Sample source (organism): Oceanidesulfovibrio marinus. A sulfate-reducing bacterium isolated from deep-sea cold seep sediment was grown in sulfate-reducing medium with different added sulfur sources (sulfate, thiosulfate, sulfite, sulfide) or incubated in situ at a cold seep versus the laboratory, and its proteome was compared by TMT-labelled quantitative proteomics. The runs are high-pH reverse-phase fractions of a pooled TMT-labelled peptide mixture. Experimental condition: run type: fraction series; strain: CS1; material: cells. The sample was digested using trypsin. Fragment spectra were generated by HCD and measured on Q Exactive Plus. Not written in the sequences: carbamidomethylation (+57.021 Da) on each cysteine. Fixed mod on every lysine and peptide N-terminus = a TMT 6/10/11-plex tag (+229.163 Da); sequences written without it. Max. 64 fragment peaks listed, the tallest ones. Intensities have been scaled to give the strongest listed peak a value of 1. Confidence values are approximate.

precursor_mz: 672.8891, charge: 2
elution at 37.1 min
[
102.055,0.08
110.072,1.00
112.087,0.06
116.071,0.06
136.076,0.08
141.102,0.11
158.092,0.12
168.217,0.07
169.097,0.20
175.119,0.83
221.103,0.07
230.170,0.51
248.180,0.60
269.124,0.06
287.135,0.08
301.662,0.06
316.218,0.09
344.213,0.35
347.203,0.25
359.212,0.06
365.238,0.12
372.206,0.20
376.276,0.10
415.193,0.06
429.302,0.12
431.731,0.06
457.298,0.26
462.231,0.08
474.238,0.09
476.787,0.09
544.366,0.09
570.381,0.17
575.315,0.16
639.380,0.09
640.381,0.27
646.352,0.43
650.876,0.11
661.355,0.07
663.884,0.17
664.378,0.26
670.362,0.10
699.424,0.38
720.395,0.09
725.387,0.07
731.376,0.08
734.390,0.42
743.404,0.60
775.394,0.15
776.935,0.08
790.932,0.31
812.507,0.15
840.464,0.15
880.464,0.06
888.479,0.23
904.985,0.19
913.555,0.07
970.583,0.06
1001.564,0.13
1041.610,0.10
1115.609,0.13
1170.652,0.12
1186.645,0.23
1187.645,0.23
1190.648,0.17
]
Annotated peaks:
175.119: y1
646.352: y6
775.394: y7
888.479: y8
1001.564: y9
344.213: b1
457.298: b2
570.381: b3
699.424: b4
812.507: b5
913.555: b6
970.583: b7
1041.610: b8
1170.652: b9
158.092: y1-NH3
287.135: y2-NH3
415.193: y4-NH3
316.218: a1
429.302: a2
663.884: parent-H2O++
664.378: parent-NH3++
102.055: immonium E
112.087: immonium R-NH3
230.170: cleaved tag
What it could be:
1) NILEITGAER, confident
Modifications: only the fixed ones
Molecular formula: C55[13C]4H102N15[15N]O19
Calculated monoisotopic mass: 1343.7612 Da
Explained intensity: 41%
Bond coverage: 9 of 9
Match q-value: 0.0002
Neutral mass: 1343.764 Da
Residues whose order the peaks leave open: none